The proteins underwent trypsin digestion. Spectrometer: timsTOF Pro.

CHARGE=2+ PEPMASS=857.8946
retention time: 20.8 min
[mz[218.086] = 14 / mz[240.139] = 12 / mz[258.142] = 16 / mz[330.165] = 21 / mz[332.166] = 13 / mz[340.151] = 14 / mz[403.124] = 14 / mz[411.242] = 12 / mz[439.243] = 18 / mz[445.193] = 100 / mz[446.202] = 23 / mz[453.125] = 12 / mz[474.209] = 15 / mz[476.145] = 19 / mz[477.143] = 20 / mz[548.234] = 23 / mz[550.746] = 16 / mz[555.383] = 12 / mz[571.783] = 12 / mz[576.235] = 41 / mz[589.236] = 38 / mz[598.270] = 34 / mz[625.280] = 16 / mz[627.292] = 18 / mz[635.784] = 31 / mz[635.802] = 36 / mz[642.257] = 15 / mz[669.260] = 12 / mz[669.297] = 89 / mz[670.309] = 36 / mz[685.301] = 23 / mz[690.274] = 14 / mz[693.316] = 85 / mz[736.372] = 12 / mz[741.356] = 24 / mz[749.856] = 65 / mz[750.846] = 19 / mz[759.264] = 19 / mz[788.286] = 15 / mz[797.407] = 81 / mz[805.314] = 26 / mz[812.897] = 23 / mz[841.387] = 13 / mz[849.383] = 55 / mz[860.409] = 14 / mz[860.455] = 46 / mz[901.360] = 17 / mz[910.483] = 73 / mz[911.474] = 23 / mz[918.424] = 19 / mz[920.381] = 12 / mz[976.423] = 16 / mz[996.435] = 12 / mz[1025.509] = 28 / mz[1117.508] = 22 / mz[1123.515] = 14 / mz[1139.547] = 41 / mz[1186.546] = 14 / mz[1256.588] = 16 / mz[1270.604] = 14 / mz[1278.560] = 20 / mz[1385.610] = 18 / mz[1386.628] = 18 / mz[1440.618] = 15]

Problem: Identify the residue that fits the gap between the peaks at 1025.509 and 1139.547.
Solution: That is a gap of 114.038, so it matches asparagine (N) (residue mass 114.043).

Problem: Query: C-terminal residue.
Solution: K (lysine).

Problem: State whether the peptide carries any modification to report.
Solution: Yes. Modification entry: carbamidomethylation on C11.

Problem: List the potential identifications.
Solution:
1. SEIDMNDIKAC[Carbamidomethyl]YQK (0.99)

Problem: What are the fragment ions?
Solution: y4 598.27, y5 669.30, y6 797.41, y7 910.48, y8 1025.51, y9 1139.55, y10 1270.60, y10++ 635.80, y11 1385.61, y11++ 693.32, y12++ 749.86, b3 330.17, b4 445.19, b5 576.24, b6 690.27, b7 805.31, b10 1117.51, b12 1440.62, y2-NH3 258.14, y10-NH3++ 627.29, y12-NH3++ 741.36, b7-NH3 788.29, b8-NH3 901.36, b10-NH3++ 550.75, p-NH3++ 849.38, internal-DMND 476.15

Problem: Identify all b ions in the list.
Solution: b3, b4, b5, b6, b7, b10 and b12.

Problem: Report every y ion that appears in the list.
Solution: y4, y5, y6, y7, y8, y9, y10, y11 and y12.

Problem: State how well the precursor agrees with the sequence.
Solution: The calculated m/z is 857.8924, so the error is +2.6 ppm.